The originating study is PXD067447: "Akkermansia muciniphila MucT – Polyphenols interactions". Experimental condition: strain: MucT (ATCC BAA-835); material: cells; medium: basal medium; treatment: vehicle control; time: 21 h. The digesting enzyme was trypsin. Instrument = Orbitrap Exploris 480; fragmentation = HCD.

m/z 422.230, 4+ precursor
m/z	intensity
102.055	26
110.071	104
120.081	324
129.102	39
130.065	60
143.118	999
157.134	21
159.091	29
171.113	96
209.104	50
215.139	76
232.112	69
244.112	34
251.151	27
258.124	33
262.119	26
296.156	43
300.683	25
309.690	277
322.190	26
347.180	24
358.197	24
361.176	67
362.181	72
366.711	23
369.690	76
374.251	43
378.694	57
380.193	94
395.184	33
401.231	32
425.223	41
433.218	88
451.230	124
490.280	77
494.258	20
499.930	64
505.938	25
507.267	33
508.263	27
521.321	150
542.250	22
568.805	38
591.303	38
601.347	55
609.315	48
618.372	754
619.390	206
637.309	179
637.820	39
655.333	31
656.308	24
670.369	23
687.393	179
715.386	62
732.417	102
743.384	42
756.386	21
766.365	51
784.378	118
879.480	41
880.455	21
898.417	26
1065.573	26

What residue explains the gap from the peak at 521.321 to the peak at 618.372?
The interval measures 97.051 and matches proline (P), residue mass 97.053.

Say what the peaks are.
imm(E) at 102.055, imm(H) at 110.071, imm(F) at 120.081, y1-H2O at 129.102, a2 at 143.118, imm(W) at 159.091, b2 at 171.113, int. HA at 209.104, int. LH at 251.151, int. AW at 258.124, int. FN at 262.119, y5^2 at 309.690, int. LHA at 322.190, y6-NH3^2 at 358.197, int. ELH-H2O at 362.181, y6^2 at 366.711, y3 at 374.251, int. ELH at 380.193, int. HAW at 395.184, int. PFR at 401.231, y10^3 at 425.223, int. ELHA at 451.230, y12^3 at 505.938, int. LHAW at 508.263, y4 at 521.321, int. HAWF at 542.250, y9^2 at 568.805, y5-NH3 at 601.347, y5 at 618.372, y6-NH3 at 715.386, y6 at 732.417, y7 at 879.480, y8 at 1065.573

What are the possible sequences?
GIELHAWFNPFRAK
Confidence: secure

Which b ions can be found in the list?
b2.

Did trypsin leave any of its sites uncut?
Yes: after R12 (1 in all).

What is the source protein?
Fibronectin type-III domain-containing protein (Amuc_1593, B2ULM6), residues 127 to 140.

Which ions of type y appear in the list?
y3, y4, y5, y6, y7, y8, y9, y10 and y12.